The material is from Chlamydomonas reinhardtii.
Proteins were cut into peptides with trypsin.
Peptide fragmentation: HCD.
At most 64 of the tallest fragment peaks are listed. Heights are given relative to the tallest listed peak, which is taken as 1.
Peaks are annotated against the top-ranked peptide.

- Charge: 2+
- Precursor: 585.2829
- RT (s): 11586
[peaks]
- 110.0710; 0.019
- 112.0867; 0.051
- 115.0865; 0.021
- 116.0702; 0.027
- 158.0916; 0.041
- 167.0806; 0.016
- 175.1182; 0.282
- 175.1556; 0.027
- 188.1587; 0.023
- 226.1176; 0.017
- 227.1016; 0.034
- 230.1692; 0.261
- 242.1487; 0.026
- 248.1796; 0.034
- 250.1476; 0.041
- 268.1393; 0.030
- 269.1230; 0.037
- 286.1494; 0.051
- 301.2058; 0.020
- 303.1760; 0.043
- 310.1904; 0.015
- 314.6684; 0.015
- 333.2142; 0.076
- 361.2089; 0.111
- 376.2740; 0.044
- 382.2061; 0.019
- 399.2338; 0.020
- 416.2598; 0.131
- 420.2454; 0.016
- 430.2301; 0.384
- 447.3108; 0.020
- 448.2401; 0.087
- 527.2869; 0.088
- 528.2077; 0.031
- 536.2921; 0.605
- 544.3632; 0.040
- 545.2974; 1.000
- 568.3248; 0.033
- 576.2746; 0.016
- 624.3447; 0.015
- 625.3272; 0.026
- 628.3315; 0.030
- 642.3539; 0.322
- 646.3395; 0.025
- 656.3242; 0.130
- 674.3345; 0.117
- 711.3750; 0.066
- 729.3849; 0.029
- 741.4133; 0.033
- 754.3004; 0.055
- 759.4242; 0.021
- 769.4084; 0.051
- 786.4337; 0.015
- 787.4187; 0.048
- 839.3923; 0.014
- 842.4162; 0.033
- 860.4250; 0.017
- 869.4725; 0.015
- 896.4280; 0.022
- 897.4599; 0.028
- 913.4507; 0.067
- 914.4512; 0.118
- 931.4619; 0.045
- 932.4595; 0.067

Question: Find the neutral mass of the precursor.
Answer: First m/z − 1.00728, then × 2: 1168.551 Da.

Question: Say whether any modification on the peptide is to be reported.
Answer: Yes, the peptide has a TMT 6/10/11-plex tag on the N-terminus and phosphorylation on S2.

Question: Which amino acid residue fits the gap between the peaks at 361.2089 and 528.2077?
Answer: The spacing of 166.9988 matches serine (S) with phosphorylation, whose residue mass is 166.9984.

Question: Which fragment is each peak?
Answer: y1 +R = 175.12, y2 +Q = 303.18, y3 +L = 416.26, y4 +E = 545.30, y5 +P = 642.35, b1 +[TMT6plex]-M = 361.21, b2 +S[Phospho] = 528.21, b4 +PE = 754.30, y1-NH3 = 158.09, y2-NH3 = 286.15, y3-NH3 = 399.23, y5-H2O = 624.34, y5-NH3 = 625.33, y6-H3PO4 = 711.38, b2-H3PO4 = 430.23, b3-H3PO4 = 527.29, b4-H3PO4 = 656.32, b5-H3PO4 = 769.41, b6-H3PO4 = 897.46, a1 = 333.21, prec-H3PO4^2 = 536.29, prec-H2O^2 = 576.27, int PE = 227.10, int LQ = 242.15, immonium R-NH3 = 112.09, intact tag = 230.17

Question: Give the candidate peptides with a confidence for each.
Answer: [TMT6plex]-MS[Phospho]PELQR
Reliability: very strong, 99%

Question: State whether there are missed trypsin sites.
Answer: No missed cleavages.

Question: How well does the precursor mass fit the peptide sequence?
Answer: Theory gives m/z 585.2830; the error is then -0.2 ppm.

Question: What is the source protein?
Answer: Uncharacterized protein (CHLRE_11g467580v5, A0A2K3D7D0), residues 2602 to 2608.

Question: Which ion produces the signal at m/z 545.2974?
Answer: The ion at m/z 545.2974 is y4, corresponding to the last 4 residues (ELQR), charge 1+.